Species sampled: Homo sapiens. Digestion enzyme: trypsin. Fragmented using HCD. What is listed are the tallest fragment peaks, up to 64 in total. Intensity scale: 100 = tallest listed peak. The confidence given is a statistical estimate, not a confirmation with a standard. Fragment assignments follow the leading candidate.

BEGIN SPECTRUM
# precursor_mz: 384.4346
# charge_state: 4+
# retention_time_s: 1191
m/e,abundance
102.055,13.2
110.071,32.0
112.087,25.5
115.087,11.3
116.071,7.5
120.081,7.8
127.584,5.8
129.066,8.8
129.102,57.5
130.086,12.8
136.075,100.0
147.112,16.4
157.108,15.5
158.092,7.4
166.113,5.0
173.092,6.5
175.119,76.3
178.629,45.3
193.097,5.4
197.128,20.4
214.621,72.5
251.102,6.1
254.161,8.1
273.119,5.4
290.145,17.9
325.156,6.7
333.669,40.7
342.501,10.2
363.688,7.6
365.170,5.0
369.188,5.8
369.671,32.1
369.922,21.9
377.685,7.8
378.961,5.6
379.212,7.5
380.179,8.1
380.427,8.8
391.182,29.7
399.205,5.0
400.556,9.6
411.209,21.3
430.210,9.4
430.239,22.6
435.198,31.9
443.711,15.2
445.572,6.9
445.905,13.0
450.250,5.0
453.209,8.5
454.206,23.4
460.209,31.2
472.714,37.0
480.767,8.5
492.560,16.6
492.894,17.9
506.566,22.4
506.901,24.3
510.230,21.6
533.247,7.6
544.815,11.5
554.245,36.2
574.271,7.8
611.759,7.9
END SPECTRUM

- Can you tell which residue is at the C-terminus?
  R (arginine).

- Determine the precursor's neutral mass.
  It is 1533.709 Da, since (m/z − 1.00728) × 4 gives that value.

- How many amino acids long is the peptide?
  11 residues in total.

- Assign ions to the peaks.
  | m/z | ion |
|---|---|
| 175.119 | y1 +R |
| 290.145 | y2 +D |
| 453.209 | y3 +Y |
| 510.230 | y4 +G |
| 333.669 | y5^2+ +R |
| 391.182 | y6^2+ +D |
| 472.714 | y7^2+ +Y |
| 554.245 | y8^2+ +Y |
| 611.759 | y9^2+ +D |
| 460.209 | y10^3+ +R |
| 157.108 | b2^2+ +RR |
| 214.621 | b3^2+ +D |
| 377.685 | b5^2+ +YY |
| 435.198 | b6^2+ +D |
| 342.501 | b7^3+ +R |
| 454.206 | b10^3+ +GYD |
| 158.092 | y1-17 |
| 273.119 | y2-17 |
| 325.156 | y5-17^2+ |
| 411.209 | b3-17 |
| 574.271 | b4-17 |
| 533.247 | b8-17^2+ |
| 380.179 | precursor-17^4+ |
| 112.087 | R-17 immonium |
| 136.075 | Y immonium |
| 380.427 | precursor-17^4+ isotope |

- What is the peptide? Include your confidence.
  RRDYYDRGYDR (prob. 99%)

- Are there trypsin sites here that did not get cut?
  The count is 3, after R1, R2 and R7.